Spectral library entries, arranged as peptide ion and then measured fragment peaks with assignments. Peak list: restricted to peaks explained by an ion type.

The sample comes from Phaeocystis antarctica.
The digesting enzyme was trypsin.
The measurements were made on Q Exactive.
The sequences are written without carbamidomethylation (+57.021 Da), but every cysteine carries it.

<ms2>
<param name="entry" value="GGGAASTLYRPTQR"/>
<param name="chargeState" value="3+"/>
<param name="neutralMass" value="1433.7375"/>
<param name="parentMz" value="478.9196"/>
<peak_list>
<p mz="101.071" intensity="40" assignment="imm. Q"/>
<p mz="112.087" intensity="11" assignment="imm. R-NH3"/>
<p mz="115.050" intensity="42" assignment="b2"/>
<p mz="115.087" intensity="26" assignment="internal-AA-CO"/>
<p mz="129.066" intensity="26" assignment="internal-GA"/>
<p mz="131.081" intensity="10" assignment="internal-AS-CO"/>
<p mz="136.076" intensity="39" assignment="imm. Y"/>
<p mz="141.066" intensity="23" assignment="internal-AS-H2O"/>
<p mz="143.081" intensity="14" assignment="internal-AA"/>
<p mz="158.092" intensity="17" assignment="y1-NH3"/>
<p mz="159.076" intensity="15" assignment="internal-AS"/>
<p mz="172.071" intensity="59" assignment="b3"/>
<p mz="175.119" intensity="71" assignment="y1"/>
<p mz="186.087" intensity="13" assignment="internal-GGA"/>
<p mz="200.102" intensity="10" assignment="internal-GAA"/>
<p mz="215.114" intensity="28" assignment="a4"/>
<p mz="243.109" intensity="16" assignment="b4"/>
<p mz="286.151" intensity="5" assignment="y2-NH3"/>
<p mz="410.724" intensity="12" assignment="y6²⁺"/>
<p mz="467.264" intensity="12" assignment="y7²⁺"/>
<p mz="501.276" intensity="23" assignment="y4"/>
<p mz="517.791" intensity="18" assignment="y8²⁺"/>
<p mz="561.306" intensity="79" assignment="y9²⁺"/>
<p mz="587.819" intensity="11" assignment="y10-H2O²⁺"/>
<p mz="588.316" intensity="11" assignment="y10-NH3²⁺"/>
<p mz="596.825" intensity="100" assignment="y10²⁺"/>
<p mz="632.339" intensity="22" assignment="y11²⁺"/>
<p mz="632.844" intensity="23" assignment="y11²⁺+i"/>
<p mz="660.850" intensity="26" assignment="y12²⁺"/>
<p mz="661.354" intensity="34" assignment="y12²⁺+i"/>
<p mz="803.412" intensity="19" assignment="y6-NH3"/>
</peak_list>
</ms2>
Probability correct: 99%

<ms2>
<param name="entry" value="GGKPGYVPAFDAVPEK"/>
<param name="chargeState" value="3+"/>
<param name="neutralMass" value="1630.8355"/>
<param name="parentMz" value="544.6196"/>
<peak_list>
<p mz="120.081" intensity="37" assignment="imm. F"/>
<p mz="129.102" intensity="44" assignment="y1-H2O"/>
<p mz="130.086" intensity="11" assignment="y1-NH3"/>
<p mz="136.076" intensity="45" assignment="imm. Y"/>
<p mz="141.102" intensity="26" assignment="internal-PA-CO"/>
<p mz="143.118" intensity="10" assignment="internal-AV-CO"/>
<p mz="147.113" intensity="25" assignment="y1"/>
<p mz="155.081" intensity="15" assignment="internal-PG"/>
<p mz="169.097" intensity="26" assignment="internal-PA"/>
<p mz="171.113" intensity="9" assignment="internal-AV"/>
<p mz="186.123" intensity="6" assignment="internal-GK"/>
<p mz="187.071" intensity="6" assignment="internal-DA"/>
<p mz="197.128" intensity="5" assignment="internal-VP"/>
<p mz="199.108" intensity="8" assignment="internal-PE-CO"/>
<p mz="227.102" intensity="17" assignment="internal-PE"/>
<p mz="258.144" intensity="8" assignment="y2-H2O"/>
<p mz="263.102" intensity="7" assignment="internal-FD"/>
<p mz="276.156" intensity="8" assignment="y2"/>
<p mz="318.144" intensity="37" assignment="internal-PGY"/>
<p mz="334.139" intensity="16" assignment="internal-AFD"/>
<p mz="355.198" intensity="6" assignment="y3-H2O"/>
<p mz="373.208" intensity="100" assignment="y3"/>
<p mz="405.174" intensity="5" assignment="internal-AFDA"/>
<p mz="417.213" intensity="20" assignment="internal-PGYV"/>
<p mz="431.193" intensity="13" assignment="internal-PAFD"/>
<p mz="446.238" intensity="6" assignment="internal-KPGY"/>
<p mz="472.277" intensity="8" assignment="y4"/>
<p mz="487.252" intensity="12" assignment="y9²⁺"/>
<p mz="502.229" intensity="19" assignment="internal-PAFDA"/>
<p mz="542.276" intensity="8" assignment="b6-H2O"/>
<p mz="560.282" intensity="42" assignment="b6"/>
<p mz="601.298" intensity="8" assignment="internal-PAFDAV"/>
<p mz="641.340" intensity="7" assignment="b7-H2O"/>
<p mz="658.342" intensity="13" assignment="y6"/>
<p mz="659.349" intensity="40" assignment="b7"/>
<p mz="805.409" intensity="19" assignment="y7"/>
<p mz="827.441" intensity="6" assignment="b9"/>
<p mz="876.453" intensity="15" assignment="y8"/>
<p mz="973.502" intensity="11" assignment="y9"/>
</peak_list>
</ms2>
Probability correct: 99%

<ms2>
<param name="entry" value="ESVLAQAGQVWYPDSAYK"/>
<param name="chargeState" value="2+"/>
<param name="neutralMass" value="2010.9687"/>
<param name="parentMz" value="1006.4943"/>
<peak_list>
<p mz="159.091" intensity="5" assignment="imm. W"/>
<p mz="185.091" intensity="4" assignment="internal-PD-CO"/>
<p mz="185.128" intensity="6" assignment="internal-LA"/>
<p mz="186.087" intensity="4" assignment="internal-GQ"/>
<p mz="187.107" intensity="3" assignment="internal-SV"/>
<p mz="199.071" intensity="12" assignment="b2-H2O"/>
<p mz="200.103" intensity="6" assignment="internal-AQ"/>
<p mz="213.086" intensity="4" assignment="internal-PD"/>
<p mz="213.160" intensity="5" assignment="internal-VL"/>
<p mz="217.081" intensity="6" assignment="b2"/>
<p mz="282.181" intensity="3" assignment="internal-SVL-H2O"/>
<p mz="292.164" intensity="3" assignment="y2-H2O"/>
<p mz="298.139" intensity="33" assignment="b3-H2O"/>
<p mz="300.192" intensity="4" assignment="internal-SVL"/>
<p mz="310.176" intensity="12" assignment="y2"/>
<p mz="313.187" intensity="4" assignment="internal-LAQ"/>
<p mz="316.150" intensity="19" assignment="b3"/>
<p mz="371.157" intensity="11" assignment="internal-PDSA"/>
<p mz="381.212" intensity="5" assignment="y3"/>
<p mz="401.240" intensity="3" assignment="a4"/>
<p mz="411.224" intensity="11" assignment="b4-H2O"/>
<p mz="429.234" intensity="3" assignment="b4"/>
<p mz="468.246" intensity="22" assignment="y4"/>
<p mz="482.261" intensity="12" assignment="b5-H2O"/>
<p mz="610.317" intensity="4" assignment="b6-H2O"/>
<p mz="680.323" intensity="100" assignment="y6"/>
<p mz="843.388" intensity="39" assignment="y7"/>
<p mz="1029.471" intensity="25" assignment="y8"/>
<p mz="1128.535" intensity="10" assignment="y9"/>
<p mz="1384.655" intensity="14" assignment="y12"/>
<p mz="1495.675" intensity="5" assignment="y13-NH3"/>
</peak_list>
</ms2>
Probability correct: 99%